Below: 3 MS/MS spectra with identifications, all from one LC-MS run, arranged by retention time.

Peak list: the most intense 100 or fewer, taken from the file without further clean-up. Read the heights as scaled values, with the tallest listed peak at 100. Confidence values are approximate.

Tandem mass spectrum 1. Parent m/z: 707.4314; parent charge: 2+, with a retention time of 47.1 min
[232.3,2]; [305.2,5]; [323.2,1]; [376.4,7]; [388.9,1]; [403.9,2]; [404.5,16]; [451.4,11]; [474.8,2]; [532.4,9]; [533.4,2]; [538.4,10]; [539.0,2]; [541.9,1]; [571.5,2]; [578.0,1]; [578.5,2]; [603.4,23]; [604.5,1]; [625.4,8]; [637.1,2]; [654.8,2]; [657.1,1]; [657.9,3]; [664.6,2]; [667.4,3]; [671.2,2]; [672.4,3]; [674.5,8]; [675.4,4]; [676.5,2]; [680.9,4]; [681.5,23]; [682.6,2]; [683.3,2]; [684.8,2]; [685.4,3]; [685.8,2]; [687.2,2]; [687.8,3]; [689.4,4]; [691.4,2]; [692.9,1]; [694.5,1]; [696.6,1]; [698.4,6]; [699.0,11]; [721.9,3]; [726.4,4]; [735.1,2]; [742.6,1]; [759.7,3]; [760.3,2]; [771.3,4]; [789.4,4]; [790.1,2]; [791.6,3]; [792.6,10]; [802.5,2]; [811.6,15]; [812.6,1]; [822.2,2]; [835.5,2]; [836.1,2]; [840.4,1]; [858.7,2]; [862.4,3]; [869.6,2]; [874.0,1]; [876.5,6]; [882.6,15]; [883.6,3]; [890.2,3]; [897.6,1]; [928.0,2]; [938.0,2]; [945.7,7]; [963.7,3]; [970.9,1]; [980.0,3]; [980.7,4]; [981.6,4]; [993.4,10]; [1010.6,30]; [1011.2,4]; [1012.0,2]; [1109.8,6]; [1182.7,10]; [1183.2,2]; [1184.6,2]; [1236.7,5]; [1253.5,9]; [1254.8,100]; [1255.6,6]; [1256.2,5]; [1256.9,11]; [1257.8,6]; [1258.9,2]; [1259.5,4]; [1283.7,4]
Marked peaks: 376.4 (a1); 404.5 (b1); 451.4 (y1); 532.4 (b2); 533.4 (b2 isotope); 538.4 (y2); 603.4 (b3); 604.5 (b3 isotope); 625.4 (y3); 674.5 (a4); 789.4 (b5); 811.6 (y5); 812.6 (y5 isotope); 876.5 (b6); 882.6 (y6); 883.6 (y6 isotope); 945.7 (b7-H2O); 963.7 (b7); 1010.6 (y7)
Sequence: (+304.21)-VQAVSSSK(+304.21)
Match probability: 98%
Monoisotopic mass: 1412.8484 Da | Bond coverage: 6 of 7 | Protein: Histone H1.1 (H1-1, P43275) | Residues: 47-54

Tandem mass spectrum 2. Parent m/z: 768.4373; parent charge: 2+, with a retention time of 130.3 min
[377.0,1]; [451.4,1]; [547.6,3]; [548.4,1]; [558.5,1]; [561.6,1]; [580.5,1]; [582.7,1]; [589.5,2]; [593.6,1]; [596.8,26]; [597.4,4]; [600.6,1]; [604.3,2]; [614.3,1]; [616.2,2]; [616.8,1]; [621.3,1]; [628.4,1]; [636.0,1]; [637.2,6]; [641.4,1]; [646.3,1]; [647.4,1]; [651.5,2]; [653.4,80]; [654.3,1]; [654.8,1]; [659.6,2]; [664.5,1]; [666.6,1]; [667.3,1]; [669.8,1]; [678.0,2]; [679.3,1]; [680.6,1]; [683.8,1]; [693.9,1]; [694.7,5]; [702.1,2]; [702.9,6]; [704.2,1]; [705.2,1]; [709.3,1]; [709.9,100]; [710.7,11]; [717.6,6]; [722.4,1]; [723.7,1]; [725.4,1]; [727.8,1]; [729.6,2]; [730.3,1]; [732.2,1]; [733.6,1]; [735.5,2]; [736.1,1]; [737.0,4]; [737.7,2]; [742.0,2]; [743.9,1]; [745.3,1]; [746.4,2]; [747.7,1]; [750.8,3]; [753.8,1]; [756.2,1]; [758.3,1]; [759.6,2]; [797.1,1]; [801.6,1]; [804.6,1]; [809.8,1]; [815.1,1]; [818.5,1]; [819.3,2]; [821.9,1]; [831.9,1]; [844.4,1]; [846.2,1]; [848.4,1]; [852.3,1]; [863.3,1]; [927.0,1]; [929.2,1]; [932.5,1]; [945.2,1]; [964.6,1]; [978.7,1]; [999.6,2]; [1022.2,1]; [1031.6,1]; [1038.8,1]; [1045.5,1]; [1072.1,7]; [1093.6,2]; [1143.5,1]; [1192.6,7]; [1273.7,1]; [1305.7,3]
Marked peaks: 596.8 (b8++); 717.6 (b4); 1093.6 (b7); 1192.6 (b8); 1305.7 (b9)
Sequence: (+304.21)-AEVITC(+57.02)DVLLV
Match probability: 90%
Monoisotopic mass: 1534.8601 Da | Bond coverage: 4 of 10 | Protein: Dihydrolipoyl dehydrogenase, mitochondrial (Dld, O08749) | Residues: 301-311

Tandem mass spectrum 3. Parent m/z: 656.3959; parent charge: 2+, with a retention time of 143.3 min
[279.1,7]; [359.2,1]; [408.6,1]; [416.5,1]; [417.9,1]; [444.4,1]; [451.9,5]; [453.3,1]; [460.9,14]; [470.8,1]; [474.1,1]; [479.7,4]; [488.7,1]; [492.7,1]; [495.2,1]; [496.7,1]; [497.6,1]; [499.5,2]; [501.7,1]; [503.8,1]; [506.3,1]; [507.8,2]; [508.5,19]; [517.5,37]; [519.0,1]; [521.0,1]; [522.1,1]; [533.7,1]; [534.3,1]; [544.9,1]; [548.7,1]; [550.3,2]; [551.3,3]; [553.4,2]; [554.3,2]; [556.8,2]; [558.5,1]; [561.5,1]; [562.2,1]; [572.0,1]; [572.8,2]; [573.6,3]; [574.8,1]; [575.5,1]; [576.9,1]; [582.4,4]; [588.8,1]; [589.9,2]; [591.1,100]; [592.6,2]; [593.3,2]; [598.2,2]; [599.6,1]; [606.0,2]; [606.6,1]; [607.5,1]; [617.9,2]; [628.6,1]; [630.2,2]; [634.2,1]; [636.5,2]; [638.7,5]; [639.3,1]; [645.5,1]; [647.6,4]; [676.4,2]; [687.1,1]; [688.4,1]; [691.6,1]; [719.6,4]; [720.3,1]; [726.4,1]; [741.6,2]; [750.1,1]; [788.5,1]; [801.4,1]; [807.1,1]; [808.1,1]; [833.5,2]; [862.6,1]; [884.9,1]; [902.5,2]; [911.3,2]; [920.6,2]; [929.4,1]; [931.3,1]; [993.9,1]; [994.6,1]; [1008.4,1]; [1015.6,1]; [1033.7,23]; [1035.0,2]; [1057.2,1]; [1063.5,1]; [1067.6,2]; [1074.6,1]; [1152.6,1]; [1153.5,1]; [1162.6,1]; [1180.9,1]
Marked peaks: 279.1 (y2); 647.6 (precursor-H2O++); 719.6 (b4); 833.5 (b5); 1033.7 (b7)
Sequence: (+304.21)-STLINSLFL
Match probability: 95%
Monoisotopic mass: 1310.7770 Da | Bond coverage: 3 of 8

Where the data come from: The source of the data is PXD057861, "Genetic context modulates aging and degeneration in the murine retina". Sampled organism(s): Mus musculus. Proteomics part of a multi-omics study of retinal aging across nine genetically diverse mouse strains (C57BL/6J, 129S1/SvImJ, NZO/HlLtJ, WSB/EiJ, CAST/EiJ, PWK/PhJ, NOD/ShiLtJ, A/J, BALB/cJ) at 4, 12 and 18+ months in both sexes. Retinal samples were randomized into TMTpro 16-plex multiplexes with a pooled carrier channel, so each run mixes strains and ages. The sample: material: retina; mixed conditions: nine mouse strains at 4, 12 and 18 months, both sexes, plus pooled carrier channel. Proteins were cut into peptides with trypsin. For these measurements the instrument was Orbitrap Eclipse and fragmentation was done by CID. Fragments were measured at unit resolution, so match them within 0.5 m/z.